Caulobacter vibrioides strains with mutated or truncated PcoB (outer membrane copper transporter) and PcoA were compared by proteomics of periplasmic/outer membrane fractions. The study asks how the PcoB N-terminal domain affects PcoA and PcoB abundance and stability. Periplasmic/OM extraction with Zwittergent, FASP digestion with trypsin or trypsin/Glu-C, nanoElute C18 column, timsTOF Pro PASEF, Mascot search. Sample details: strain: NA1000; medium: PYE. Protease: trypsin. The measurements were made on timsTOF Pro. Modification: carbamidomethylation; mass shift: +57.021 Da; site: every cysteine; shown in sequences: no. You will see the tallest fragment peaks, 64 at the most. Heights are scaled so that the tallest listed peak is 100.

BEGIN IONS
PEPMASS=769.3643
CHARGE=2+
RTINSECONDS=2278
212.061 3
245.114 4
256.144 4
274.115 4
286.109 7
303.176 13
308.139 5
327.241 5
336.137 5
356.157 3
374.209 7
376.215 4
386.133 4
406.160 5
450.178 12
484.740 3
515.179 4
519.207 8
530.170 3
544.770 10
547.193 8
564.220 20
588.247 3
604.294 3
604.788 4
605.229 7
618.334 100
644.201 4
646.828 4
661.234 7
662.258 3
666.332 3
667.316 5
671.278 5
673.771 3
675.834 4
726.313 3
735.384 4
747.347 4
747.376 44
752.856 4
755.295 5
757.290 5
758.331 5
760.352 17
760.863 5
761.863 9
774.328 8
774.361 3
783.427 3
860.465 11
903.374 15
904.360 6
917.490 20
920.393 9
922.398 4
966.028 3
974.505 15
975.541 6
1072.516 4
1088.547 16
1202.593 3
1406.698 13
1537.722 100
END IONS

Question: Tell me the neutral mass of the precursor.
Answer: In daltons, 1536.714, from (m/z − 1.00728) × 2.

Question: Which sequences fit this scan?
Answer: MGFNNGGLEPFAQR - 99%

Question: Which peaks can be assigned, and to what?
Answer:
1537.72  p
618.33  y5
747.38  y6
917.49  y8
564.22  b5
760.35  p-H2O(2+)
1088.55  y10
974.51  y9
903.37  b9-NH3
303.18  y2
1406.70  y13
450.18  b4
860.47  y7
544.77  y10(2+)
920.39  b9
547.19  b5-NH3
774.33  b8-NH3
661.23  b7-NH3
374.21  y3
308.14  a3
336.14  b3
760.86  p-NH3(2+)
1202.59  y11
666.33  y12-H2O(2+)

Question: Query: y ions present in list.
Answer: y2, y3, y5, y6, y7, y8, y9, y10, y11 and y13.

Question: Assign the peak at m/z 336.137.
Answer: m/z 336.137 = b3; the first 3 residues (MGF), charge 1+.

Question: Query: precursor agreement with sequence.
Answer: Computed m/z 769.3644, giving -0.2 ppm error.

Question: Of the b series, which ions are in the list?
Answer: b3, b4, b5 and b9.